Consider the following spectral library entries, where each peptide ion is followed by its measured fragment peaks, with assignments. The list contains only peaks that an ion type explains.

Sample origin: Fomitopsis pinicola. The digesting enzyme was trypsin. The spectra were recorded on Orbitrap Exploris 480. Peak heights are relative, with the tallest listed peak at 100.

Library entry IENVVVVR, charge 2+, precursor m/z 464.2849
	175.119=34 y1
	215.139=47 a2
	243.135=30 b2
	313.190=10 int(NVV)
	357.178=9 b3
	373.256=15 y3
	472.325=45 y4
	571.394=18 y5
	685.433=100 y6
	814.485=44 y7
Chance of being right: 99%

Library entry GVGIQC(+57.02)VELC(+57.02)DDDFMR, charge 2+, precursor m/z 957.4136
	129.102=26 a2
	214.119=33 b3
	453.224=33 y3
	683.290=23 y5
	798.307=20 y6
	1071.419=54 y8
	1200.468=100 y9
	1299.535=62 y10
	1459.553=67 y11
	1570.628=31 y12-NH3
Chance of being right: 99%